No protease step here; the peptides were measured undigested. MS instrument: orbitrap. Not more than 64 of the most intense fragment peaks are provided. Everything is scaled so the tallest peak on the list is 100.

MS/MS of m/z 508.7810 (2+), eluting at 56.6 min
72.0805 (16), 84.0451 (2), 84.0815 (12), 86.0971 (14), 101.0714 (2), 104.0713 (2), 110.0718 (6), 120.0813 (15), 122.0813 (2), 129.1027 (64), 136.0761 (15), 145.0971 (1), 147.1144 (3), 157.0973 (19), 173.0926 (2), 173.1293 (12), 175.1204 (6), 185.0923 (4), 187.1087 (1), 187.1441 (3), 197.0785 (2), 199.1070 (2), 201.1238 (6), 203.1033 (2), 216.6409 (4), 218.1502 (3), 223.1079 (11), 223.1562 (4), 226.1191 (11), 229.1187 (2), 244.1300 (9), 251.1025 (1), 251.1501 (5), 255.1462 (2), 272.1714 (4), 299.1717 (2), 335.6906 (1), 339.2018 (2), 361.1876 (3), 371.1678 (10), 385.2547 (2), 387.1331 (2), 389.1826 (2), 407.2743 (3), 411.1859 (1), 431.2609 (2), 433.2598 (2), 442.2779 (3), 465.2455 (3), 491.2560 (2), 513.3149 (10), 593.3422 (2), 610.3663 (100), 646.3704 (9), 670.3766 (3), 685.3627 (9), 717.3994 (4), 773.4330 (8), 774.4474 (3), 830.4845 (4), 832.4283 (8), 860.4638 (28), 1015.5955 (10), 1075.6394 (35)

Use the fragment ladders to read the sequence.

Neutral mass 1015.547 Da (precursor m/z 508.7810, 2+).

Reading from the C-terminal end, the y series starts at water plus a proton (19.018):
y1 175.1204: +156.1026 = R
y2 272.1714: +97.0510 = P
y3 385.2547: +113.0833 = L/I
y4 513.3149: +128.0602 = Q
y5 610.3663: +97.0514 = P
y6 773.4330: +163.0667 = Y
y7 860.4638: +87.0308 = S
Between the last y ion and the whole peptide (MH+): 156.09 = maybe R, or G + V; order not shown

The b series goes from the N-terminus, and its starting value is a proton (1.007):
b 157.0973: +156.0900 = maybe R, or G + V; order not shown
b 244.1300: +87.0327 = S

Reading, N- to C-terminus: [156.0900]SYPQLPR (unresolved stretches are given as masses). Read L as L or I.

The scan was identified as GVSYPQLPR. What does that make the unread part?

156.0900: GV, 156.090 by calculation
Peptide mass: 1015.545 Da (calculated).

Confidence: very strong
Peaks accounted for:
- 175.1204: y1
- 272.1714: y2
- 385.2547: y3
- 513.3149: y4
- 610.3663: y5
- 773.4330: y6
- 860.4638: y7
- 157.0973: b2
- 244.1300: b3
- 255.1462: y2-NH3
- 593.3422: y5-NH3
- 226.1191: b3-H2O
- 389.1826: b4-H2O
- 129.1027: a2
- 187.1087: int VS
- 223.1079: int SY-CO
- 251.1025: int SY
- 339.2018: int PQL
- 72.0805: V immonium
- 84.0451: Q-NH3 immonium
- 86.0971: L/I immonium
- 101.0714: Q immonium
- 136.0761: Y immonium